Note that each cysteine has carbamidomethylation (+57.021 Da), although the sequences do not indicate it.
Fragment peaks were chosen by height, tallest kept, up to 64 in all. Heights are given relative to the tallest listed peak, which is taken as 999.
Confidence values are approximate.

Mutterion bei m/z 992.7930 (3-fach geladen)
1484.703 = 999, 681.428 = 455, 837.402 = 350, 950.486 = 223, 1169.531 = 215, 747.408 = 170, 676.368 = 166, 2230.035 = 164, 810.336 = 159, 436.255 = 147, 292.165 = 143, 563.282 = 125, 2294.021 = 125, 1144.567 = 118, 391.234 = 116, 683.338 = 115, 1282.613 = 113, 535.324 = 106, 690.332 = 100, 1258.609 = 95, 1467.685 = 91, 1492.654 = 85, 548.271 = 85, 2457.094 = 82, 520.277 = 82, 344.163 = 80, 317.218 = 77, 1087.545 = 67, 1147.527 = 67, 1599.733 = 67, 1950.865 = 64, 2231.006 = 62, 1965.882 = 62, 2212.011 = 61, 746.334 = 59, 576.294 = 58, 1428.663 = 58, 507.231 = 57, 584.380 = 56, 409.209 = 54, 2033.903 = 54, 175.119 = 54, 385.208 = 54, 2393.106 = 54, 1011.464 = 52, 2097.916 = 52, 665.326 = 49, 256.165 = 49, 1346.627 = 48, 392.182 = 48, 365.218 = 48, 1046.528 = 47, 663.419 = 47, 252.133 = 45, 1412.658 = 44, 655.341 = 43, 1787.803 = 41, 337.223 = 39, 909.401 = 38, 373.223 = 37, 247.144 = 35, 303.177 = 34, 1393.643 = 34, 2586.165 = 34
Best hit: YKVEYPVM[Oxidation]YSTDPENGHIFNCIQR [99%]
Elemental formula: C132H194N34O41S2; Calculated mass: 2975.3582 Da; Precursor mass error: -0.4 ppm; Intensity explained: 57%; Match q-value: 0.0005; Protein match: Glutathione S-transferase 3, mitochondrial (Mgst3, G3HPP3); Protein's organism: Cricetulus griseus
Labelled peaks: [(1484.703, "y12"), (837.402, "y6"), (950.486, "y7"), (2230.035, "y19-CH4SO"), (292.165, "b2"), (2294.021, "y19"), (1144.567, "y9"), (391.234, "b3"), (683.338, "b5"), (690.332, "y5"), (1258.609, "y10"), (1467.685, "y12-NH3"), (1492.654, "b12"), (2457.094, "y20"), (520.277, "b4"), (344.163, "internal PVM[Oxidation]"), (1087.545, "y8"), (1147.527, "y19++"), (1599.733, "y13"), (1950.865, "y16"), (576.294, "y4"), (1428.663, "b12-CH4SO"), (2033.903, "y17-CH4SO"), (175.119, "y1"), (2393.106, "y20-CH4SO"), (2097.916, "y17"), (665.326, "b5-H2O"), (392.182, "internal VEY"), (655.341, "a5"), (1787.803, "y15"), (373.223, "b3-H2O"), (303.177, "y2")]

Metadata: Taxon: Cricetulus griseus. Conditions of this sample: strain: CHO cells; material: cells; extract: membrane fraction. The proteins had been digested by trypsin. MS instrument: Q Exactive HF. The software merged each recognised isotope cluster into one peak at charge 1.